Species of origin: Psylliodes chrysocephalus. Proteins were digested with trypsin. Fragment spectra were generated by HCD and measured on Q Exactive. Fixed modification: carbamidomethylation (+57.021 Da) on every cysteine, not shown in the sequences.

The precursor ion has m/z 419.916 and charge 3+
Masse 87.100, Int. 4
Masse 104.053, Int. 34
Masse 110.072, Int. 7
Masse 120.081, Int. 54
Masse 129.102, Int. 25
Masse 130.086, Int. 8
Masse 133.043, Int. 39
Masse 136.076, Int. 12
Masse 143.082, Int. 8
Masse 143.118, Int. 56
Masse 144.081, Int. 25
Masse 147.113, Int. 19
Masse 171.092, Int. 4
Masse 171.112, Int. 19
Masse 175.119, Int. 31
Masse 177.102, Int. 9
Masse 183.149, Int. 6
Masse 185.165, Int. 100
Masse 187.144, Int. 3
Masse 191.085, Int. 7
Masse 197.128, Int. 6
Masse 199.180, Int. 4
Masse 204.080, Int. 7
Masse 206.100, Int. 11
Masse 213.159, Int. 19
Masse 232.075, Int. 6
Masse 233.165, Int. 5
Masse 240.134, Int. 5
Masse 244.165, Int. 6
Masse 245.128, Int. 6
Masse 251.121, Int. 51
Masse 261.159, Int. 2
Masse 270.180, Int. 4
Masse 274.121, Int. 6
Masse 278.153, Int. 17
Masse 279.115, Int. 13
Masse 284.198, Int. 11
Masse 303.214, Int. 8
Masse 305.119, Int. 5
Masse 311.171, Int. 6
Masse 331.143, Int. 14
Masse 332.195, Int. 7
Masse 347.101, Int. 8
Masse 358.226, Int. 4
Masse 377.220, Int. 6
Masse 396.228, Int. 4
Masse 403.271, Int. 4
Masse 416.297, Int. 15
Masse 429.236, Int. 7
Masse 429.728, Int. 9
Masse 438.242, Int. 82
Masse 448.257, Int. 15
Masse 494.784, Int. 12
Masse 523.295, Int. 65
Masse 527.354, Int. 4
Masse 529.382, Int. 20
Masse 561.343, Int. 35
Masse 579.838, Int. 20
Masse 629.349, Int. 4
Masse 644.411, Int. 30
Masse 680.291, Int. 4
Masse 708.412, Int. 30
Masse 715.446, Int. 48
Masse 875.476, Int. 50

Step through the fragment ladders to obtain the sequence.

The precursor ion (m/z 419.916, charge 3+) has a neutral mass of 1256.726 Da.

From the C-terminus, the y series, with water plus one proton (19.018) as its origin:
y1 175.119: +156.101 = R
y2 303.214: +128.095 = K
y3 416.297: +113.083 = L/I
y4 529.382: +113.085 = L/I
y5 644.411: +115.029 = D
y6 715.446: +71.035 = A
y7 875.476: +160.030 = C(+57.02)
Mass difference, last y ion to MH+: 382.26 = a gap (residues unknown)

Take a proton (1.007) as the start and read the b series from the N-terminus:
b2 213.159: +212.152 = possibly L/I + V
b3 270.180: +57.021 = G

b 270.180 plus y 875.476 differs from the neutral mass plus two protons by 113.08 = L/I

So far the sequence reads <gap 212.152>GLCADLLKR, with masses in place of the unread parts. L is written for L/I.

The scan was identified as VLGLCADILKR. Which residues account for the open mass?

The gap of 212.152 is VL, calculated 212.152.
The whole peptide comes to 1256.727 Da, against 1256.726 measured.

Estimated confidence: near certain, 99%
Annotation: imm. C(cam) 133.043 | internal LG-CO 143.118 | internal LG 171.112 | y1 175.119 | a2 185.165 | internal CA-CO 204.080 | b2 213.159 | internal CA 232.075 | b3 270.180 | internal LC 274.121 | internal LGL 284.198 | y2 303.214 | internal GLC 331.143 | internal CAD 347.101 | y6 2+ 358.226 | y3 416.297 | y7-H2O 2+ 429.236 | y7-NH3 2+ 429.728 | y7 2+ 438.242 | y8 2+ 494.784 | y9 2+ 523.295 | y4 529.382 | y10 2+ 579.838 | y5 644.411 | y6 715.446 | y7 875.476
Another precursor seems to contribute: MFLAVMK (2+), giving y1 147.113 | y2 278.153 | b2 279.115 | y3 377.220 | y4 448.257 | y5 561.343 | y6 708.412